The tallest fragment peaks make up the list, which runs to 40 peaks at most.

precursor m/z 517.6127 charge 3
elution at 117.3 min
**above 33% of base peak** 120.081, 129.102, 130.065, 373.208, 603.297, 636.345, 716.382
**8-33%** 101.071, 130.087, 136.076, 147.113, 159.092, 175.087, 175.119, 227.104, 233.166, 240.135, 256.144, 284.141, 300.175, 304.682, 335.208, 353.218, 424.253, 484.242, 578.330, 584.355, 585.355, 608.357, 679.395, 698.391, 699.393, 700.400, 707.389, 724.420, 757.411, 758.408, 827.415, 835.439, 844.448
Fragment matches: 147.113 is y1, 373.208 is y3, 603.297 is y5, 716.382 is y6, 844.448 is y7, 240.135 is b2, 353.218 is b3, 636.345 is b5, 707.389 is b6, 835.439 is b7, 129.102 is y1-H2O, 130.087 is y1-NH3, 484.242 is y4-H2O, 827.415 is y7-NH3, 335.208 is b3-H2O, 608.357 is a5, 679.395 is a6, 227.104 is internal EP, 256.144 is internal PW-CO, 284.141 is internal PW, 101.071 is imm(Q), 159.092 is imm(W)
Proposed peptide: [Gln->pyro-Glu]-QKLPWAQLTEPEK
Estimated probability: 99%
Alternative assignments: none in contention
PTMs: cyclisation to pyroglutamate on the N-terminus
Elemental formula: C72H111N17O21
Monoisotopic mass: 1549.8140 Da
Error: +1.4 ppm
Source protein: Cytochrome c oxidase subunit 5A, mitochondrial (COX5A, P00424)
Measured neutral mass: 1549.816 Da
Order not shown by the fragments: Q1-K2, P4-W5, T9-E10, P11-E12

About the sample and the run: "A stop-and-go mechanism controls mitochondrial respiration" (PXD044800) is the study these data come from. This one is from Saccharomyces cerevisiae. The sample: material: mitochondria. The proteins had been digested by trypsin. Data were collected on Orbitrap Exploris 480.